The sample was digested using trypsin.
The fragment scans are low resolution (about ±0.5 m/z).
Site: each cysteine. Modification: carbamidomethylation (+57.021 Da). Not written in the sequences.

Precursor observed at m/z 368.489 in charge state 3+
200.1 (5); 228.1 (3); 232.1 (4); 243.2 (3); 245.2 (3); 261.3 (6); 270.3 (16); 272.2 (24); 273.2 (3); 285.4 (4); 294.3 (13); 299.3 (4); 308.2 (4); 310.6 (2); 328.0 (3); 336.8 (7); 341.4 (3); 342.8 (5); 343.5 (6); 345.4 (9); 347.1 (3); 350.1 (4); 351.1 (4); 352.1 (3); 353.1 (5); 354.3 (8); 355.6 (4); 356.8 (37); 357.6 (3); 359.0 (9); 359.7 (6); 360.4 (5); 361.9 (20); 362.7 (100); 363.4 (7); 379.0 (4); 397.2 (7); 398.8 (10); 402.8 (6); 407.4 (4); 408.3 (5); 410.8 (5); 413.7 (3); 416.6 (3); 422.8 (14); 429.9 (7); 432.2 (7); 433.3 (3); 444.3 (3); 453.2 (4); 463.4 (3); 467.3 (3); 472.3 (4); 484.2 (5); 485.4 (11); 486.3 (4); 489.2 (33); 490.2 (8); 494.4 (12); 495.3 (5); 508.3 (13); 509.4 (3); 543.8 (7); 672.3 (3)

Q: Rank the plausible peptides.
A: CVHSMGCPR (99%)

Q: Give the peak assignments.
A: 362.7 p-H2O+++, 489.2 y_4, 272.2 y_2, 422.8 y_7++, 345.4 y_6-H2O++, 490.2 y_4 13C, 397.2 b_3, 432.2 y_3, 484.2 b_4, 672.3 b_6

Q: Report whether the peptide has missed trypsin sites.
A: Missed cleavages: none.

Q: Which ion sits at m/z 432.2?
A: The peak at m/z 432.2 comes from y_3, that is, the last 3 residues (CPR), charge 1+.

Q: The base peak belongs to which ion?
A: You are looking at p-H2O+++ at m/z 362.7, which corresponds to the whole peptide after loss of water.

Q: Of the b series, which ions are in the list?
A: b3, b4 and b6.